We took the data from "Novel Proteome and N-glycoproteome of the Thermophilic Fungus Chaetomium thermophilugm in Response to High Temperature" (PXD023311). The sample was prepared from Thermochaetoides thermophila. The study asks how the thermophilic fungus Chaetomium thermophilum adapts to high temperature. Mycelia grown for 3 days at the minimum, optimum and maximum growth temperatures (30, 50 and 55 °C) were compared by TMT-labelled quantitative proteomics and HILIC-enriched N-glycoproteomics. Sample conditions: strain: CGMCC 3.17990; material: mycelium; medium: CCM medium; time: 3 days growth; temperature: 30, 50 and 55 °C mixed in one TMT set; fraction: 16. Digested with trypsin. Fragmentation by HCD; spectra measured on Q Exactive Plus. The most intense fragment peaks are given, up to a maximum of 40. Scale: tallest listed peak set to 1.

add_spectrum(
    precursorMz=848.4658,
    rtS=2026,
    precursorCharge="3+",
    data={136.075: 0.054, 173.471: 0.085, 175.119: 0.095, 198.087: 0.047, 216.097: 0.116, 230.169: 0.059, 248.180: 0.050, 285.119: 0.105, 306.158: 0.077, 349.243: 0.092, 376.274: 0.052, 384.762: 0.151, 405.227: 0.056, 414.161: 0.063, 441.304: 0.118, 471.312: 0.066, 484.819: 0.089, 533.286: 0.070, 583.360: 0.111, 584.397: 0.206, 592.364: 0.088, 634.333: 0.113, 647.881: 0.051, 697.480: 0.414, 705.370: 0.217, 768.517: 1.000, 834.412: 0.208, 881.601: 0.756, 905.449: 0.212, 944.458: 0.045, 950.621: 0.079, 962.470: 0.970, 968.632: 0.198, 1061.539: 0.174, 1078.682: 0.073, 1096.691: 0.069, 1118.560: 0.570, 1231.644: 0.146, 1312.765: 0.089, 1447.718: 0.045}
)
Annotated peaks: 175.119: y1 +R, 306.158: y2 +M, 405.227: y3 +V, 533.286: y4 +Q, 634.333: y5 +T, 705.370: y6 +A, 834.412: y7 +E, 905.449: y8 +A, 962.470: y9 +G, 1061.539: y10 +V, 1118.560: y11 +G, 1231.644: y12 +L, 1447.718: y14 +SE, 471.312: b2 +[TMT6plex]-LQ, 584.397: b3 +L, 697.480: b4 +L, 768.517: b5 +A, 881.601: b6 +I, 968.632: b7 +S, 1096.691: b8 +Q, 1312.765: b10 +SE, 944.458: y9-H2O, 950.621: b7-H2O, 1078.682: b8-H2O, 198.087: int SQ-H2O, 216.097: int SQ, 230.169: whole tag
Potential peptides: {"[TMT6plex]-LQLLAISQSELGVGAEATQVMR": 0.90}
Formula: C107[13C]4H192N29[15N]O35S; Share of listed intensity explained: 85%; Cleavages seen: 19 of 21; Source protein: AP-1 complex subunit gamma (CTHT_0067850, G0SGW9); Organism: Chaetomium thermophilum; Measured neutral mass: 2542.376 Da